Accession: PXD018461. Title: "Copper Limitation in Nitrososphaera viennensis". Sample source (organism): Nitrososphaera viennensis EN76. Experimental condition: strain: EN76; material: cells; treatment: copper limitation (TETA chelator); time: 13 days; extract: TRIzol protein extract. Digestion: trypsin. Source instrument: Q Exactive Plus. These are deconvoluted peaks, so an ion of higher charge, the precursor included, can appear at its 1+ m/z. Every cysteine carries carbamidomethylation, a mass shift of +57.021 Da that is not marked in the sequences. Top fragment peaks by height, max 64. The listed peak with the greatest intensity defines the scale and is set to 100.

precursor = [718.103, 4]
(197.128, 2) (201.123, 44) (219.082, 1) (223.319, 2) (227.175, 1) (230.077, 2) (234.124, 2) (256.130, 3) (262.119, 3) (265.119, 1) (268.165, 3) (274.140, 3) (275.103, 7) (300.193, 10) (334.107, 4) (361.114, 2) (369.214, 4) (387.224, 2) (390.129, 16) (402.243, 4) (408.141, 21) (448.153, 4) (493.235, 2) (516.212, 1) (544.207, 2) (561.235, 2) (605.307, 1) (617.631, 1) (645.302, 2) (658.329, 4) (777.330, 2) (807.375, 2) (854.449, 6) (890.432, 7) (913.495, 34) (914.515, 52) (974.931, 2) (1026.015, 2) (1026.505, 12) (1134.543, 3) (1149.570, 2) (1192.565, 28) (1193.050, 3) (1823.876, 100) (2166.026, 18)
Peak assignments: {"201.123": "b2", "219.082": "int(SM)", "230.077": "int(DN)", "256.130": "int(SVS-H2O)", "274.140": "int(SVS)", "300.193": "b3", "334.107": "int(SMD)", "369.214": "b4-H2O", "387.224": "b4", "448.153": "int(SMDN)", "807.375": "y13 2+", "890.432": "y8", "1026.015": "y17 2+", "1192.565": "y20 2+", "1823.876": "y15", "2166.026": "y18"}
Ranking:
* SLVSVSMDNIPLWHERDLSNSANER (90%)
PTMs: none | Calculated monoisotopic mass: 2868.3825 Da | Share of listed intensity explained: 54% | Bond coverage: 9 of 24 | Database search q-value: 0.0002 | Protein match: Adenylosuccinate lyase (purB, A0A060HRD3) | Protein positions: 315-339 | Organism: Nitrososphaera viennensis | Order taken from the database: S1-L2, S6-M7, N9-I10, P11-L12, W13-D17, L18-R25